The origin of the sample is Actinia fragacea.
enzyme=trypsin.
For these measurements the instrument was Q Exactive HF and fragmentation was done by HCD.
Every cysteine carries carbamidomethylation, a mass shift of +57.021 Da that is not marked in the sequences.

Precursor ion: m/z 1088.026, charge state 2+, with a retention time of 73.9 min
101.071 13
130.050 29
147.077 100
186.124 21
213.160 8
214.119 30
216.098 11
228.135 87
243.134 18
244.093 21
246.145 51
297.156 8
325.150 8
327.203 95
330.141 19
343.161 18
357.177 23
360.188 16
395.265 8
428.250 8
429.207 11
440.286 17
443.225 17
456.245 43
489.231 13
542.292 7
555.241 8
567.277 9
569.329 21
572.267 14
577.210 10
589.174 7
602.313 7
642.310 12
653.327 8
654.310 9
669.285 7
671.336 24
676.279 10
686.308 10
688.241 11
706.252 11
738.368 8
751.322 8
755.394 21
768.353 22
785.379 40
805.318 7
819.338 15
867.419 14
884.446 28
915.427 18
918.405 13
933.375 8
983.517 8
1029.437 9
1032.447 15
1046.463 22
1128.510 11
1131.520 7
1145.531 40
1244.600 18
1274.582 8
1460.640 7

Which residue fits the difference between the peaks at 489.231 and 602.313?
The observed gap, 113.082, agrees with the residue mass of leucine or isoleucine (L/I), 113.084.

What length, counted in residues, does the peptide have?
Residue count: 19.

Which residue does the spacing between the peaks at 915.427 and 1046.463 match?
That is a gap of 131.036, so it matches methionine (M) (residue mass 131.040).

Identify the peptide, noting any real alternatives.
#1 INVLEGECMVVNSQIENVQ 99%

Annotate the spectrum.
101.071 immonium Q, 130.050 y1-NH3, 147.077 y1, 186.124 NV-CO internal, 213.160 VL internal, 214.119 NV internal, 216.098 SQ internal, 228.135 b2, 243.134 LE internal, 244.093 EN internal, 246.145 y2, 327.203 b3, 330.141 NSQ internal, 343.161 y3-NH3, 357.177 IEN internal, 360.188 y3, 429.207 VNSQ internal, 440.286 b4, 443.225 NSQI internal, 456.245 NVLE internal, 489.231 y4, 569.329 b5, 602.313 y5, 738.368 b7-NH3, 755.394 b7, 915.427 b8, 1029.437 b9-NH3, 1046.463 b9, 1128.510 b10-NH3, 1145.531 b10, 1244.600 b11

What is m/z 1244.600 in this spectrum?
The signal at m/z 1244.600 is annotated b11: the first 11 residues (INVLEGECMVV), charge 1+.

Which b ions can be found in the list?
b2, b3, b4, b5, b7, b8, b9, b10 and b11.

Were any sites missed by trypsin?
Zero.